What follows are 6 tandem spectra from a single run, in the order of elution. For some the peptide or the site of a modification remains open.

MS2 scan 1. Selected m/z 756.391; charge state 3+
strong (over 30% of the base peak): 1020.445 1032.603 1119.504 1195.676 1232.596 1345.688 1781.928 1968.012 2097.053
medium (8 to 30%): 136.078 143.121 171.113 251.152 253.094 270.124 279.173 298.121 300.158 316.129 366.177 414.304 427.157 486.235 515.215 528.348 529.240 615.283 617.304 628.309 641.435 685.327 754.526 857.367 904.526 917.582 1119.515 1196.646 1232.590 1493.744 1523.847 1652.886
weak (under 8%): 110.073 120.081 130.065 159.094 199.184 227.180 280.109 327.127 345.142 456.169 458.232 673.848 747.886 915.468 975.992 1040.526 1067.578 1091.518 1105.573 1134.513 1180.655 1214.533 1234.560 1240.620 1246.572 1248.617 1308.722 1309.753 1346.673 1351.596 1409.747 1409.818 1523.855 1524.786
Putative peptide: AVEWEENTLYDYLLNPK(me3)K 80% or AVEWEENTLYDYLLNPKK(me3) 5%
Same sequence; the site is what is uncertain.
Peaks accounted for under the best match: 136.078 imm. Y | 159.094 imm. W | 171.113 b2 | 298.121 int(EW-H2O) | 300.158 b3 | 316.129 int(EW) | 327.127 int(ENT-H2O) | 345.142 int(ENT) | 414.304 y3 | 486.235 b4 | 528.348 y4 | 615.283 b5 | 641.435 y5 | 754.526 y6 | 917.582 y7 | 975.992 y15-NH3++ | 1032.603 y8 | 1040.526 y16-NH3++ | 1195.676 y9 | 1409.818 y11 | 1523.847 y12 | 1652.886 y13 | 1781.928 y14 | 1968.012 y15 | 2097.053 y16

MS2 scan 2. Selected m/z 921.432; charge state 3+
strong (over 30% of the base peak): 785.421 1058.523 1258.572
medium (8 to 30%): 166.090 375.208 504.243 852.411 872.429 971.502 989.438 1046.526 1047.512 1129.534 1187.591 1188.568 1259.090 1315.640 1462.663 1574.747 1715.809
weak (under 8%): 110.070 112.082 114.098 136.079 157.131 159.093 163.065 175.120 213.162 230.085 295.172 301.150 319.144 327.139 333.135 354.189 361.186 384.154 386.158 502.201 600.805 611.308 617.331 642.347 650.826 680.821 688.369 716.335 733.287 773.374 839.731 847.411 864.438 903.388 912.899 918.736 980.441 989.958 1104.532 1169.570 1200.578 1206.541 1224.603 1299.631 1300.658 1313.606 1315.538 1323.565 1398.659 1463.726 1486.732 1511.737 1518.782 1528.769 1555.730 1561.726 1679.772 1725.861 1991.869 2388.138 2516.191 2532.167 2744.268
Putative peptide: KTT(ph)PPPVAGEAAVM(ox)GAESWPALEEAR via the M+1 peak 75% or KT(ph)TPPPVAGEAAVM(ox)GAESWPALEEAR via the M+1 peak 25%
Same sequence; the site is what is uncertain.
Peaks accounted for under the best match: 159.093 imm. W | 175.120 y1 | 375.208 y3 | 504.243 y4 | 611.308 int(PALEEA) | 617.331 y5 | 688.369 y6 | 785.421 y7 | 852.411 y16++ | 872.429 b8 | 971.502 y8 | 980.441 b19-NH3++ | 1058.523 y9 | 1129.534 b11 | 1169.570 y10-H2O | 1187.591 y10 | 1200.578 b12 | 1258.572 b24++ | 1299.631 b13 | 1315.640 y12 | 1462.663 y13 | 1561.726 y14 | 1574.747 b16 | 2516.191 b24 | 2532.167 y24

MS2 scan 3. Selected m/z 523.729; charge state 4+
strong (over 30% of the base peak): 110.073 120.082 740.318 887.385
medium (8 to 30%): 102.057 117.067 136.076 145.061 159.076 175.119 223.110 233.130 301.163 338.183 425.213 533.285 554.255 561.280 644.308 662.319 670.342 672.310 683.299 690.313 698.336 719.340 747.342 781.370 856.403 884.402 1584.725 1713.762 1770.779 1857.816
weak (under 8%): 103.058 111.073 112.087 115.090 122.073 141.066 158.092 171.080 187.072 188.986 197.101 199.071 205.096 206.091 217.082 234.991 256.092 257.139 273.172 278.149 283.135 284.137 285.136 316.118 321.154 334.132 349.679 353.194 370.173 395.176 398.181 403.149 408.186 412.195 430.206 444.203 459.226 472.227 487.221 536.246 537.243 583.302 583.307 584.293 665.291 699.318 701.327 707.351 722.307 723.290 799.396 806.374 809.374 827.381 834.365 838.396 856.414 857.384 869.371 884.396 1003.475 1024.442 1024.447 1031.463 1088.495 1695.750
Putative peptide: no confident match

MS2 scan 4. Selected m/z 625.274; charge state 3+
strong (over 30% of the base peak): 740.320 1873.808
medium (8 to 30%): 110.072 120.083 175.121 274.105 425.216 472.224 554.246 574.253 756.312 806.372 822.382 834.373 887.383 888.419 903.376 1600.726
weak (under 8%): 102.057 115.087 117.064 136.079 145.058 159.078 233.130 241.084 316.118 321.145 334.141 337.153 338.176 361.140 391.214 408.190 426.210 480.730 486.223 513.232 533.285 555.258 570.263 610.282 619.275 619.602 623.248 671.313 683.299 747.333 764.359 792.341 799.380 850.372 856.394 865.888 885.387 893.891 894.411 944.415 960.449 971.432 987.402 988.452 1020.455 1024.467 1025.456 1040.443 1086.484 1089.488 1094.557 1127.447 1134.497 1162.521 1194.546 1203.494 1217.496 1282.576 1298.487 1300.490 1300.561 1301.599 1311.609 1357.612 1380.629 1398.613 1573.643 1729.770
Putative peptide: unknown

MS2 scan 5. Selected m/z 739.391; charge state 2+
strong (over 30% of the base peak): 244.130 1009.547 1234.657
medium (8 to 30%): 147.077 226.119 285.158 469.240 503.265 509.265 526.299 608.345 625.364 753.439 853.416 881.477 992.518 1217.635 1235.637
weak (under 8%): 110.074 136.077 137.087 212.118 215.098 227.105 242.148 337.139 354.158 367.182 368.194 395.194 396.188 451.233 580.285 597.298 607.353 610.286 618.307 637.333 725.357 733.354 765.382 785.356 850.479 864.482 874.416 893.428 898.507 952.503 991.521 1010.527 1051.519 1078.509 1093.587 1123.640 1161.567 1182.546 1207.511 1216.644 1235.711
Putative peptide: QGVQIVQQQPQPQ 99%
Cleavages seen: 8 of 12
Peaks accounted for: 147.077 y1 | 226.119 y2-H2O | 227.105 y2-NH3 | 242.148 int(QI) | 244.130 y2 | 285.158 b3 | 396.188 b4-NH3 | 451.233 y4-H2O | 469.240 y4 | 509.265 b5-NH3 | 526.299 b5 | 597.298 y5 | 607.353 b6-H2O | 608.345 b6-NH3 | 625.364 b6 | 725.357 y6 | 753.439 b7 | 853.416 y7 | 881.477 b8 | 952.503 y8 | 991.521 b9-H2O | 992.518 b9-NH3 | 1009.547 b9 | 1216.644 b11-H2O | 1217.635 b11-NH3 | 1234.657 b11

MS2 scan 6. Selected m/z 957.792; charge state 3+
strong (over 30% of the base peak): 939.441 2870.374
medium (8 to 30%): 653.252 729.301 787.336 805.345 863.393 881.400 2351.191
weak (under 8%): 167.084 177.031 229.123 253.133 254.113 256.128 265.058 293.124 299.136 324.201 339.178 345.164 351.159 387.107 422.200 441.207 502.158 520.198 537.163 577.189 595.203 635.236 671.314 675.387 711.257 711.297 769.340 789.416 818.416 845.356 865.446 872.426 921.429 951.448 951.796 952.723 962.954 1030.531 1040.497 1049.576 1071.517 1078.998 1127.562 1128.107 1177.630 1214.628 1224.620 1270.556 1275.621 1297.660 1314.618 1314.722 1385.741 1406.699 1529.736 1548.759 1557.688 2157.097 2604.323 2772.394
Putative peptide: APSPS(ph)PPPPASGAQYAHQFLNTALSQR via the M+1 peak 80% or APS(ph)PSPPPPASGAQYAHQFLNTALSQR via the M+1 peak 10%
Same sequence; the site is what is uncertain.
Peaks accounted for under the best match: 256.128 b3 | 422.200 b5-H3PO4 | 675.387 y6 | 789.416 y7 | 865.446 y15-H2O++ | 951.448 p-H2O+++ | 951.796 p-NH3+++ | 1030.531 y19++ | 1049.576 y9 | 1127.562 y21++ | 1177.630 y10 | 1224.620 b14-H3PO4 | 1297.660 y11-NH3 | 1385.741 y12 | 2157.097 y20 | 2351.191 y22 | 2604.323 y25-H3PO4 | 2870.374 p

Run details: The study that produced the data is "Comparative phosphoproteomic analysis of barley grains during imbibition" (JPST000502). Sample details: organism: Hordeum vulgare; strain: Golden Promise; material: embryo; extract: phosphopeptide enrichment (HAMMOC, titania). For digestion, trypsin was used. Tandem mass spectra were obtained on TripleTOF 5600.